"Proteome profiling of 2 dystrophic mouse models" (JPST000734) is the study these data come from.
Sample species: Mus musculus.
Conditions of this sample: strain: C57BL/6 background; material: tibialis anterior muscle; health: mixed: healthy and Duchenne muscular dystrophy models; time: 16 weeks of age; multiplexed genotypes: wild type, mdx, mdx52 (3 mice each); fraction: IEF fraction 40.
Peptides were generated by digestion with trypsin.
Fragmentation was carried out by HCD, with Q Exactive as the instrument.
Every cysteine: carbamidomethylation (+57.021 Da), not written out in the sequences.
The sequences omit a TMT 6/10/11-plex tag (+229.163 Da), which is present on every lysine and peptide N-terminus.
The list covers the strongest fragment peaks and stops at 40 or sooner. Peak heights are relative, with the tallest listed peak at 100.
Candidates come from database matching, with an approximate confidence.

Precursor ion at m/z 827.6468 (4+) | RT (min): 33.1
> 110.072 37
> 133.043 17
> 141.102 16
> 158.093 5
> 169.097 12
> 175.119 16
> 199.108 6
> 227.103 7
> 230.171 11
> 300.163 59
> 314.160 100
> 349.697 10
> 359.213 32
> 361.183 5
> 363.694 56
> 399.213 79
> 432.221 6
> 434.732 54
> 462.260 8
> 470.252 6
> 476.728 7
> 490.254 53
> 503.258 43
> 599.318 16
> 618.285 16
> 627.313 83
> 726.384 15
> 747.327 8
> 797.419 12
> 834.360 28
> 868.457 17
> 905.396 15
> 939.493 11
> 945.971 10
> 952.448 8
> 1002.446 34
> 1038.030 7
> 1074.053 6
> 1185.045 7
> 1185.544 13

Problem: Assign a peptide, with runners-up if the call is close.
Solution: EMHVAAAPEANARPSEIAACPASEDAAGER
Est. probability: 99%
Lower-ranked matches: n/a

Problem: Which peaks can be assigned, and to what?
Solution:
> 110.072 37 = imm. H
> 133.043 17 = imm. C(cam)
> 141.102 16 = int. AP-CO
> 158.093 5 = y1-NH3
> 169.097 12 = int. AP
> 175.119 16 = y1
> 199.108 6 = int. PE-CO
> 227.103 7 = int. PE
> 230.171 11 = intact tag
> 300.163 59 = ?
> 314.160 100 = b3^2
> 349.697 10 = ?
> 359.213 32 = b1
> 361.183 5 = y3
> 363.694 56 = b4^2
> 399.213 79 = b5^2
> 432.221 6 = y4
> 434.732 54 = b6^2
> 462.260 8 = a2
> 470.252 6 = b7^2
> 476.728 7 = ?
> 490.254 53 = b2
> 503.258 43 = y5
> 599.318 16 = a3
> 618.285 16 = y6
> 627.313 83 = b3
> 726.384 15 = b4
> 747.327 8 = y7
> 797.419 12 = b5
> 834.360 28 = y8
> 868.457 17 = b6
> 905.396 15 = y9
> 939.493 11 = b7
> 945.971 10 = b16^2
> 952.448 8 = ?
> 1002.446 34 = y10
> 1038.030 7 = b18^2
> 1074.053 6 = ?
> 1185.045 7 = y23^2
> 1185.544 13 = y23^2+i

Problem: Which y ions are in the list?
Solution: y1, y3, y4, y5, y6, y7, y8, y9, y10 and y23.

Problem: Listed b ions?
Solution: b1, b2, b3, b4, b5, b6, b7, b16 and b18.

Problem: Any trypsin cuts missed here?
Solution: Missed sites: 0.